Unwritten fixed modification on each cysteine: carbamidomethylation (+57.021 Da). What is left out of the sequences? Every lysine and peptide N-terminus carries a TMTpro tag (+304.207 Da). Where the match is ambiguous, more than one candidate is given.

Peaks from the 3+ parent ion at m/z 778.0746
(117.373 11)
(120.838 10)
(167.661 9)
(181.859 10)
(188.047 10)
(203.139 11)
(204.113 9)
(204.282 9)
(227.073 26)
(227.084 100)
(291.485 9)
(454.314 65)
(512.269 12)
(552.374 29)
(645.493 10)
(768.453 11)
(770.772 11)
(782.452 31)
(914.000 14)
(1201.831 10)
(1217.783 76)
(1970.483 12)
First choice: GLKPVNWCFDCGSAL, 90%
Molecular formula: C92[13C]14H164N22[15N]4O28S2
Calculated monoisotopic mass: 2331.2001 Da
Bond coverage: 5 of 14
Observed mass: 2331.202 Da
Cleavage: one end was not made by the enzyme
Ion assignments: 203.139 (y2) | 454.314 (b3++) | 552.374 (b5++) | 782.452 (b8++) | 1217.783 (b6)

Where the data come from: Digestion was done with trypsin. Mass spectrometer used: Orbitrap Exploris 480. Fragment m/z values are singly charged equivalents where a charge could be assigned, and as recorded otherwise.